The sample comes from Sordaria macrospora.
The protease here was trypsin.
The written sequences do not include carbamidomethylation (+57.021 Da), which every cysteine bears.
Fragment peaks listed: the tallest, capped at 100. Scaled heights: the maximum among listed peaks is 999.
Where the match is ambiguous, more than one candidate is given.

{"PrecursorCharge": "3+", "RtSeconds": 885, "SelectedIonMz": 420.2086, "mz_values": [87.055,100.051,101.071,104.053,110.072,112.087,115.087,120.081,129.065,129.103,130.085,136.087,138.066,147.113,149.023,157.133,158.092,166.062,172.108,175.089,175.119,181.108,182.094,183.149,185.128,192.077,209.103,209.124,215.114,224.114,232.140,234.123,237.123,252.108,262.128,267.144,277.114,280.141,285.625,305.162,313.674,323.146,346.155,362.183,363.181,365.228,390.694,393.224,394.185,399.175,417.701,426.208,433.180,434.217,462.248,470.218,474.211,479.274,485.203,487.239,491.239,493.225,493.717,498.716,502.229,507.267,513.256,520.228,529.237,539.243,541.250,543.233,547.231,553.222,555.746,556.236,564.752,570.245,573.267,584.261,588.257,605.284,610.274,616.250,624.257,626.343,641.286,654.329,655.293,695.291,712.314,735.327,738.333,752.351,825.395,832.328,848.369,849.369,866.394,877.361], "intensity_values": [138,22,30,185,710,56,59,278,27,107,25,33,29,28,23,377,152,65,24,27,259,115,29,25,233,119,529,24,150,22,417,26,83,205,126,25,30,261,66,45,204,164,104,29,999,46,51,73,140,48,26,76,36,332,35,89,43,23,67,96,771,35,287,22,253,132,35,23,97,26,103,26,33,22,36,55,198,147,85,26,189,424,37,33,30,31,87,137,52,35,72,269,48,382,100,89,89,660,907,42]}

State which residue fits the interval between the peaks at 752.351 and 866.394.
The separation is 114.043, consistent with asparagine (N) at residue mass 114.043.

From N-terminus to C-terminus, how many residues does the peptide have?
The peptide has 12 residues.

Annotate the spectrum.
imm N = 87.055; internal-GA-28 = 101.071; imm M = 104.053; imm H = 110.072; imm R-17 = 112.087; imm F = 120.081; internal-GA = 129.065; a2 = 157.133; y1-17 = 158.092; y1 = 175.119; internal-AH-28 = 181.108; y3(2+) = 182.094; b2 = 185.128; internal-AH = 209.103; y2-17 = 215.114; internal-HN-28 = 224.114; y2 = 232.140; internal-HN = 252.108; internal-AAH = 280.141; internal-AHN = 323.146; y3-17 = 346.155; y3 = 363.181; a4 = 365.228; b4 = 393.224; internal-AAHN = 394.185; internal-HNF = 399.175; internal-NFNG = 433.180; y4 = 434.217; internal-AHNF = 470.218; y5-17 = 474.211; a5 = 479.274; y5 = 491.239; y9-17(2+) = 493.717; y9(2+) = 502.229; b5 = 507.267; y10-17(2+) = 529.237; y11-17(2+) = 564.752; y11(2+) = 573.267; y6-17 = 588.257; y6 = 605.284; a6 = 626.343; b6 = 654.329; y7-17 = 735.327; y7 = 752.351; b8 = 825.395; y8-17 = 849.369; y8 = 866.394

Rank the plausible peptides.
LAAHNFNGAMGR (firm)

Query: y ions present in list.
y1, y2, y3, y4, y5, y6, y7, y8, y9 and y11.

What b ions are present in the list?
b2, b4, b5, b6 and b8.

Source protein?
Succinyl-CoA:3-ketoacid-coenzyme A transferase (SMACR_05910, A0A8S8ZW97), residues 222 to 233.

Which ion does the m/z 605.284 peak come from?
m/z 605.284 is y6: the last 6 residues (NGAMGR), charge 1+.